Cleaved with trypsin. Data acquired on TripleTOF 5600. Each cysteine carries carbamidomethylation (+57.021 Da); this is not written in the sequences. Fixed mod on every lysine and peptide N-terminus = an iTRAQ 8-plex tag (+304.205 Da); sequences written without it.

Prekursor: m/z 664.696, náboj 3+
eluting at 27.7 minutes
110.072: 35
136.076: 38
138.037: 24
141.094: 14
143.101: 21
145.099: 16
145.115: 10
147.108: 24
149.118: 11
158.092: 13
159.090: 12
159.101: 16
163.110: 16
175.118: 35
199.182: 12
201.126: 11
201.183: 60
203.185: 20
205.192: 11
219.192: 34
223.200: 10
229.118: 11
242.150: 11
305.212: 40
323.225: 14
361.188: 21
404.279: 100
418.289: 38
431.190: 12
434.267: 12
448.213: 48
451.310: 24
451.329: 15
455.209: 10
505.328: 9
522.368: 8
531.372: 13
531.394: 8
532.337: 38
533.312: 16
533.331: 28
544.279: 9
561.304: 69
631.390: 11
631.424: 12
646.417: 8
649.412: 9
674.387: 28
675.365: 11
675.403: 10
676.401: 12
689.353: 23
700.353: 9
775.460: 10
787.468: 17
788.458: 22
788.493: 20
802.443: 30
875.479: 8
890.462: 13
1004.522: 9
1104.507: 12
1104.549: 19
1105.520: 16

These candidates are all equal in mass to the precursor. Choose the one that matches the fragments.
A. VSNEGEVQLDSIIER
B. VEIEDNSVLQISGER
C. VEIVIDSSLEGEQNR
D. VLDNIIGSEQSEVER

VEIEDNSVLQISGER (B). In terms of matched b and y ions, the counts are 2 for A, 12 for B, 4 for C and 2 for D.

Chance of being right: 99%
Fragment matches: b1 (404.279) | y5 (561.304) | y4 (448.213) | intact tag (305.212) | y1 (175.118) | y7 (802.443) | b2 (533.331) | y6 (689.353) | y3 (361.188) | b5 (890.462) | y1-NH3 (158.092) | y4-NH3 (431.190) | b4 (775.460) | y5-NH3 (544.279) | a2 (505.328) | b6 (1004.522) | b3 (646.417)